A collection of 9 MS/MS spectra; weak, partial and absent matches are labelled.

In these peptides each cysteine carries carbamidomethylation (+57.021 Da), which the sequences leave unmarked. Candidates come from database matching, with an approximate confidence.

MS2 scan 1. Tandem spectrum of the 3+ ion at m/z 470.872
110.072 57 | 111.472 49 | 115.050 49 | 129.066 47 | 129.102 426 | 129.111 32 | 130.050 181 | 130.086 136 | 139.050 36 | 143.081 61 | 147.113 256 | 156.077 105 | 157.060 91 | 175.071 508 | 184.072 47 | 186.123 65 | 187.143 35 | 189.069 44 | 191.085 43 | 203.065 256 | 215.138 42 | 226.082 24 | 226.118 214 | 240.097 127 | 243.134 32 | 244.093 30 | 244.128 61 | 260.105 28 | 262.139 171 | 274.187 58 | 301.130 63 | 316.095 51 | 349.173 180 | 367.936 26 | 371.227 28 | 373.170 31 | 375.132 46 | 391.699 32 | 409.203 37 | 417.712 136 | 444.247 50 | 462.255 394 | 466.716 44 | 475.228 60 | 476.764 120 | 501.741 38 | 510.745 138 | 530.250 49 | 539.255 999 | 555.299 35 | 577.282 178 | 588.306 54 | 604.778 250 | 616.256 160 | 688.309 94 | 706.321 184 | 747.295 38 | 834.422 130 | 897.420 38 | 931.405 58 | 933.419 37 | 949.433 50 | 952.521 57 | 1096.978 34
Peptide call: DSMGADKEDLSDK [firm]
Modifications: none; Elemental formula: C55H91N15O26S; Theoretical neutral mass: 1409.5980 Da; Bonds covered: 11 of 12; Residues the ladder does not order: D1-S2
Assignments: y10++ 539.255 | a2+ 175.071 | y1-H2O+ 129.102 | y4+ 462.255 | y1+ 147.113 | b2+ 203.065 | y11++ 604.778 | y6+ 706.321 | y3+ 349.173 | y5+ 577.282 | y2+ 262.139 | y9++ 510.745 | y7++ 417.712 | y1-NH3+ 130.086 | y7+ 834.422 | y6-H2O+ 688.309 | y2-H2O+ 244.128 | y8++ 475.228 | b3-H2O+ 316.095 | y8+ 949.433 | y4-H2O+ 444.247 | y10-H2O++ 530.250 | internal GA 129.066 | internal MGAD 375.132 | internal MG 189.069 | y8-NH3++ 466.716 | y9-H2O++ 501.741 | y7-NH3++ 409.203 | internal DKE 373.170 | internal GAD 244.093 | internal MGA 260.105

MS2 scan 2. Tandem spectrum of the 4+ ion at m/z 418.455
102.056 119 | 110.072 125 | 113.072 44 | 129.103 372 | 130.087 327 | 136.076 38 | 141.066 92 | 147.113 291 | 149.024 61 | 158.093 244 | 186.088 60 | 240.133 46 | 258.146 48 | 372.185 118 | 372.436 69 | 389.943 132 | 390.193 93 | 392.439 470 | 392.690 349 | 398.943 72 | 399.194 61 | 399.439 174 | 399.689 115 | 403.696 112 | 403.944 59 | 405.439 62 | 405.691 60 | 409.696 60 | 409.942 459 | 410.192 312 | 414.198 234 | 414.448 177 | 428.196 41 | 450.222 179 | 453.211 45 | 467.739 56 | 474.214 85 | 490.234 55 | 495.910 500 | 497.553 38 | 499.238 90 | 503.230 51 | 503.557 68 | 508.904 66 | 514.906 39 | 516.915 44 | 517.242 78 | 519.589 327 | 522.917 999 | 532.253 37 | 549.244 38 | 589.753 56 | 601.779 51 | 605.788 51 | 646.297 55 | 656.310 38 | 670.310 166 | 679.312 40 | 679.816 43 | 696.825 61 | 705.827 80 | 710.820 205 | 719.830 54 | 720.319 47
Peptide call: NAHREEMERELEK [firm]
Modifications: none; Elemental formula: C67H111N23O25S; Theoretical neutral mass: 1669.7842 Da; Bonds covered: 6 of 12; Residues the ladder does not order: R4-E6, M7-E10, L11-E12
Assignments: y11+++ 495.910 | y1-H2O+ 129.103 | y1-NH3+ 130.087 | y12+++ 519.589 | y1+ 147.113 | a2+ 158.093 | precursor-NH3++++ 414.198 | y10+++ 450.222 | precursor-NH3++++ iso1 414.448 | y12++++ 389.943 | immonium H 110.072 | immonium E 102.056 | y11++++ 372.185 | y12++++ iso1 390.193 | y11++++ iso1 372.436 | b12+++ 508.904 | b2+ 186.088 | y7++ 467.739 | y2-H2O+ 258.146 | b10+++ 428.196

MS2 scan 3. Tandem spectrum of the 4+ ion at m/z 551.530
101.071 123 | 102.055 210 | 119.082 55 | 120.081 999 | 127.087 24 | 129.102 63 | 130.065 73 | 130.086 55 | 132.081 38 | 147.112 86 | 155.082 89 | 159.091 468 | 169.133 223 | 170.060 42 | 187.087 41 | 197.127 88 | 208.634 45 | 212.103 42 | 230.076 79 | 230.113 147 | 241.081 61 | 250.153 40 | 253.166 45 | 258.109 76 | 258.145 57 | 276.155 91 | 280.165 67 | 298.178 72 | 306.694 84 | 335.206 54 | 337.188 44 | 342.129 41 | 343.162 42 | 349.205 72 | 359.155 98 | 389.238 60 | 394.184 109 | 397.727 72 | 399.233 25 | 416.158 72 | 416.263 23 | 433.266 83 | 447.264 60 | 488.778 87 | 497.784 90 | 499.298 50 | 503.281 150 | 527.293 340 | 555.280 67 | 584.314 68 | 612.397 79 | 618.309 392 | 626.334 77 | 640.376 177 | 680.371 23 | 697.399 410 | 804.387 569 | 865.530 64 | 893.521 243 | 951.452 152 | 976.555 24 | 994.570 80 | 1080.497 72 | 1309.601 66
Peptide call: LREQLGPVTQEFWDNLEK with an M+1 precursor [fair] / LREQLGPVTQ[+0.9840]EFWDNLEK [speculative]
The 1 Da shift has two readings: isotope or deamidation.
Assignments (best match): immonium F 120.081 | y6+ 804.387 | immonium W 159.091 | b6+ 697.399 | y5+ 618.309 | b4+ 527.293 | b8+ 893.521 | internal PV-CO 169.133 | immonium E 102.055 | b5+ 640.376 | y7+ 951.452 | y4+ 503.281 | internal TQ 230.113 | immonium Q 101.071 | y6-NH3++ 394.184 | internal TQE 359.155 | y2+ 276.155 | b9++ 497.784 | internal GP 155.082 | internal PV 197.127 | b9-H2O++ 488.778 | y1+ 147.112 | b9+ 994.570 | internal DN 230.076 | b11++ 626.334 | internal EQ 258.109 | b6++ 349.205 | internal PVT 298.178 | internal WDN 416.158 | b7++ 397.727 | y8+ 1080.497 | internal PVTQE 555.280 | internal PVT-H2O 280.165 | y10+ 1309.601 | y1-H2O+ 129.102 | y3+ 389.238 | b8++ 447.264 | y2-H2O+ 258.145 | y1-NH3+ 130.086 | a4+ 499.298 | b2-NH3+ 253.166 | internal DNL 343.162 | internal TQ-H2O 212.103 | b3+ 399.233 | b2-NH3++ 127.087 | b9-H2O+ 976.555 | b6-NH3+ 680.371

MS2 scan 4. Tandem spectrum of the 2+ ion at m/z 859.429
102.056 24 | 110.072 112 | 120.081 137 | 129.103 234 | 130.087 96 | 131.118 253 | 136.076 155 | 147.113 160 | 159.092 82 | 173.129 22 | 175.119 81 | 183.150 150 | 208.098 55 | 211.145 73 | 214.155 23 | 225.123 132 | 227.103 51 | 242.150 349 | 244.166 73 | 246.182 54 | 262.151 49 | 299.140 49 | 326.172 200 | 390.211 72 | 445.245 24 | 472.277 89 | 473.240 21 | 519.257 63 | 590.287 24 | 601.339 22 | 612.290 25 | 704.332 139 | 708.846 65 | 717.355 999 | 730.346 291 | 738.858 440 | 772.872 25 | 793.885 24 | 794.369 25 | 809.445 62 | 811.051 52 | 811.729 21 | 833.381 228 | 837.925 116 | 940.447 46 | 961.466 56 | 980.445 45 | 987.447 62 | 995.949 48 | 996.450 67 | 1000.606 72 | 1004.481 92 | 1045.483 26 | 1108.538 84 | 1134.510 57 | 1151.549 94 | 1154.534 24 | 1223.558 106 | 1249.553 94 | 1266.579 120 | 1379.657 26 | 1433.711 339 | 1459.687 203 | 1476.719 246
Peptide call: LQPLDFK[+43.0058]ENAEQSR [firm]
Modifications: carbamylation on K7; Elemental formula: C73H116N22O26; Theoretical neutral mass: 1716.8431 Da; Bonds covered: 12 of 13; Residues the ladder does not order: L1-Q2
Assignments: y12++ 738.858 | b2+ 242.150 | y12-NH3++ 730.346 | y12+ 1476.719 | y7+ 833.381 | y12-NH3+ 1459.687 | internal PLD 326.172 | internal PL-CO 183.150 | y6+ 704.332 | immonium F 120.081 | b2-NH3+ 225.123 | y10+ 1266.579 | y10-NH3+ 1249.553 | y9+ 1151.549 | y8+ 1004.481 | y1+ 175.119 | internal PL 211.145 | y3+ 390.211 | y4+ 519.257 | y8-NH3+ 987.447 | y9-NH3+ 1134.510 | y2+ 262.151 | y11+ 1379.657 | y13-NH3++ 794.369 | y5+ 590.287 | immonium E 102.056 | y13-H2O++ 793.885 | a2+ 214.155 | internal PLDF 473.240

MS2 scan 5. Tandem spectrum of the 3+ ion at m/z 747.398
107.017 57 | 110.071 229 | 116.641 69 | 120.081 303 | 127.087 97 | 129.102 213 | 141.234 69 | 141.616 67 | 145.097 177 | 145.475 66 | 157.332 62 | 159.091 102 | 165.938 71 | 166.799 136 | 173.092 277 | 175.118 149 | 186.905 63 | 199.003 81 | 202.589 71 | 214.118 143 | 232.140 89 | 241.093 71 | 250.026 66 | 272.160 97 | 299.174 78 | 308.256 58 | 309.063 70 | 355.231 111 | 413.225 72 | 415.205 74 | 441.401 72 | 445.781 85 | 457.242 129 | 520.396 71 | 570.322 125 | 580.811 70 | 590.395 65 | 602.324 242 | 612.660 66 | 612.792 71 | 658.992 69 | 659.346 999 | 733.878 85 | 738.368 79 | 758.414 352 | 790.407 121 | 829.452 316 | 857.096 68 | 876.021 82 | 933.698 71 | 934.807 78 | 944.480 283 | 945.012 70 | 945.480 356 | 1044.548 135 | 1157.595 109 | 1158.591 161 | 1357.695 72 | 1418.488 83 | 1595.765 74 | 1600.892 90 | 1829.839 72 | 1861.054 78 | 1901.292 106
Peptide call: TAVNALWGK[+43.0058]VNVDAVGGEALGR [firm]
Modifications: carbamylation on K9; Elemental formula: C97H158N30O31; Theoretical neutral mass: 2239.1709 Da; Bonds covered: 12 of 21; Residues the ladder does not order: T1-A2, N4-A5, W7-V10, N11-V12, G17-L20
Assignments: y7+ 659.346 | y8+ 758.414 | y9+ 829.452 | y10+ 944.480 | b2+ 173.092 | y6+ 602.324 | a2+ 145.097 | y1+ 175.118 | internal VN 214.118 | b5+ 457.242 | b6+ 570.322 | y12+ 1157.595 | immonium W 159.091 | b3+ 272.160 | y2+ 232.140 | internal WGK[+43.0058] 415.205

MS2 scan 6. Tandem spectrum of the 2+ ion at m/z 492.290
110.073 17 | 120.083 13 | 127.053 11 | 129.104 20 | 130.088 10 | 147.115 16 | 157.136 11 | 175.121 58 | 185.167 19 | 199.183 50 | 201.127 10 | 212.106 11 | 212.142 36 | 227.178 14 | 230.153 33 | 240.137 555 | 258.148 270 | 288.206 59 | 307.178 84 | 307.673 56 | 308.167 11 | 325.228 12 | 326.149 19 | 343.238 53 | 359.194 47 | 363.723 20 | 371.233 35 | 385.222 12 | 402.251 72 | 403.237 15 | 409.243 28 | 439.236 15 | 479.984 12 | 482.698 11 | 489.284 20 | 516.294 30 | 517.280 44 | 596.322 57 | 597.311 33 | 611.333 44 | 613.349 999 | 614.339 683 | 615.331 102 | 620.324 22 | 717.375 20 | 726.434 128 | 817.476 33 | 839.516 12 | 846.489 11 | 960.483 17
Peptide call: GSIIPNNIR [firm]
Modifications: none; Elemental formula: C42H74N14O13; Theoretical neutral mass: 982.5560 Da; Bonds covered: 7 of 8; Residues the ladder does not order: G1-S2
Assignments: y5+ 613.349 | b3-H2O+ 240.137 | b3+ 258.148 | y6+ 726.434 | y5++ 307.178 | y3+ 402.251 | y2+ 288.206 | y1+ 175.121 | y5-NH3+ 596.322 | a4+ 343.238 | internal II-CO 199.183 | b4+ 371.233 | a3+ 230.153 | y4+ 516.294 | y6++ 363.723 | internal PNN 326.149 | internal IPNN 439.236 | internal II 227.178 | y7+ 839.516 | y3-NH3+ 385.222 | b2-H2O+ 127.053 | internal PN 212.106 | internal SI 201.127

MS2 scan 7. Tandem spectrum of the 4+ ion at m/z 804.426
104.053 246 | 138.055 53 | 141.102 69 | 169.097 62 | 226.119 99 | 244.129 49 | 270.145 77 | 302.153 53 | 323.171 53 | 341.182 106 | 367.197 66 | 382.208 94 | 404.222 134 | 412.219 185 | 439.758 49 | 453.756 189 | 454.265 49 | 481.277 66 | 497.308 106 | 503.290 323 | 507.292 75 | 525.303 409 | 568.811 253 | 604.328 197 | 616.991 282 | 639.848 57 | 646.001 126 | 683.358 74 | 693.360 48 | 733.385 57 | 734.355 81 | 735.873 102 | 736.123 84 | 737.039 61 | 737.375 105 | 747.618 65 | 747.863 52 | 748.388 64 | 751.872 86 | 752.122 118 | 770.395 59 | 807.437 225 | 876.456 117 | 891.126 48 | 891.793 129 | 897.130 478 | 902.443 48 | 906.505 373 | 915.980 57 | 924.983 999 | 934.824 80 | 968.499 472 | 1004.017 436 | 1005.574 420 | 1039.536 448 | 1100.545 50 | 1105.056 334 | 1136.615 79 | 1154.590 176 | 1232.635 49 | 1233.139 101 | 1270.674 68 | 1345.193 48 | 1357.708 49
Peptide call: APTAALPQGVVMAASPGSLHSPQQLAEEATRK with an M+1 precursor [good]
Modifications: none; Elemental formula: C138H229N41O45S; Theoretical neutral mass: 3212.6612 Da; Bonds covered: 17 of 31; Residues the ladder does not order: A1-P2, P7-Q8, G17-H20, P22-A26, E27-K32
Assignments: y17++ 924.983 | y26+++ 897.130 | y18++ 968.499 | y20++ 1039.536 | y19++ 1004.017 | b11+ 1005.574 | b6+ 525.303 | b10+ 906.505 | y21++ 1105.056 | y17+++ 616.991 | immonium M 104.053 | b9+ 807.437 | b5+ 412.219 | y22++ 1154.590 | y18+++ 646.001 | y16++ 876.456 | a6+ 497.308 | b4+ 341.182 | y21+++ iso1 737.375 | y24++ iso1 1233.139 | internal PQ 226.119 | internal PQGV 382.208 | y27+++ 934.824 | b12+ 1136.615 | b3+ 270.145 | b6-H2O+ 507.292 | a2+ 141.102 | y11+ 1270.674 | internal PQGVV 481.277 | y6++ 367.197 | b2+ 169.097 | y21+++ 737.039 | y6+ 733.385 | y17-H2O++ 915.980 | b4-H2O+ 323.171 | internal VMA 302.153 | internal TAA 244.129 | internal PTAAL 454.265 | y12+ 1357.708 | y24++ 1232.635 | y20+++ 693.360 | y26++ 1345.193

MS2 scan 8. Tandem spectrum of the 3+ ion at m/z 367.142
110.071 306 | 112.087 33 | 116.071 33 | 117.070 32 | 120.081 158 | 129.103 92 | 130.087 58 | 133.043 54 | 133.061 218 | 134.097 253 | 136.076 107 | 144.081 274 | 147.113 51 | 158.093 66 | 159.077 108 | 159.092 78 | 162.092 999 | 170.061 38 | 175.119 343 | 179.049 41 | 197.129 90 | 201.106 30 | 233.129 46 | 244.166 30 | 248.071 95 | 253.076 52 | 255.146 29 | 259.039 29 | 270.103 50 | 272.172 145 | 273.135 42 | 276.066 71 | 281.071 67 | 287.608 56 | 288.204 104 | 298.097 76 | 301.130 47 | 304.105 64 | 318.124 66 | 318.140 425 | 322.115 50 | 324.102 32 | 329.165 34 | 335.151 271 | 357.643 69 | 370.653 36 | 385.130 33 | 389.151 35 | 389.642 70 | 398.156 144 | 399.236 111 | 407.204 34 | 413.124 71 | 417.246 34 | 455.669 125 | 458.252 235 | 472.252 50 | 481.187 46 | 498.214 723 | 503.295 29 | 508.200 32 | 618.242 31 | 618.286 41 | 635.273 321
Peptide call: [+42.0106]-FDCHYCR [firm]
Modifications: acetylation on the N-terminus; Elemental formula: C46H62N14O14S2; Theoretical neutral mass: 1098.4011 Da; Bonds covered: 6 of 6; Residues the ladder does not order: none
Assignments: a1+ 162.092 | y3+ 498.214 | y4++ 318.140 | y1+ 175.119 | y4+ 635.273 | immonium H 110.071 | y2+ 335.151 | immonium F 120.081 | y5++ 398.156 | y6++ 455.669 | immonium Y 136.076 | internal DC-CO 248.071 | internal CH 298.097 | internal DC 276.066 | internal DCH 413.124 | y5-NH3++ 389.642 | y1-NH3+ 158.093 | y2-NH3+ 318.124 | immonium C(cam) 133.043 | internal CH-CO 270.103 | internal HY 301.130 | y3-NH3+ 481.187 | internal HY-CO 273.135 | immonium R-NH3 112.087 | internal YC 324.102 | y4-NH3+ 618.242

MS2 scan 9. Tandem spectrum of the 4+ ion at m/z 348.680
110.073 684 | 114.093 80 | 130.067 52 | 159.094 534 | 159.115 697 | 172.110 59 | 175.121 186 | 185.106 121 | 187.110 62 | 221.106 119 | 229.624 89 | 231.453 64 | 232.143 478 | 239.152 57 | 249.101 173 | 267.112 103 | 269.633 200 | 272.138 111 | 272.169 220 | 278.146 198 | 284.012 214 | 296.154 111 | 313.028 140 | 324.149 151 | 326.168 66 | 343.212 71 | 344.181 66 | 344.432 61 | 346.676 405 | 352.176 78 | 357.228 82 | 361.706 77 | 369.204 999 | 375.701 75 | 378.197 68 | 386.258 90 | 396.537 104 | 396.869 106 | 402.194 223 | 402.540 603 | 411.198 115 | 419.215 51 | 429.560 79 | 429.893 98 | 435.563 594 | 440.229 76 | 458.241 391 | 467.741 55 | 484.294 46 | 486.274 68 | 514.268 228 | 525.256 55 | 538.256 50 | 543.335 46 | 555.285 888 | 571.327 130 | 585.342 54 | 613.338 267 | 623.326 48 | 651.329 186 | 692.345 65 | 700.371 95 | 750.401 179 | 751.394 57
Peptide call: SVRDLEHWHGR [firm]
Modifications: none; Elemental formula: C60H90N22O17; Theoretical neutral mass: 1390.6854 Da; Bonds covered: 10 of 10; Residues the ladder does not order: none
Assignments: y3+ 369.204 | y4+ 555.285 | a2+ 159.115 | immonium H 110.073 | y9+++ 402.540 | y10+++ 435.563 | immonium W 159.094 | y2+ 232.143 | y5++ 346.676 | b4+ 458.241 | internal RDLE 514.268 | y6-H2O++ 402.194 | y4-NH3++ 269.633 | y4++ 278.146 | y1+ 175.121 | internal EH-H2O 249.101 | internal HW 324.149 | b5+ 571.327 | y3++ 185.106 | y6++ 411.198 | internal RD 272.138 | internal HW-CO 296.154 | internal EH 267.112 | b6+ 700.371 | b4++ 229.624 | y3-NH3+ 352.176 | b4-H2O+ 440.229 | b3+ 343.212 | precursor-H2O++++ 344.181 | y5+ 692.345 | y5+++ 231.453 | b2+ 187.110 | precursor-H2O++++ iso1 344.432 | b3++ 172.110 | y8++ 525.256 | y7++ 467.741 | b7++ 419.215 | y4-NH3+ 538.256 | internal VRDL 484.294

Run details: The sample was prepared from Homo sapiens. For digestion, trypsin was used. Ions fragmented via HCD.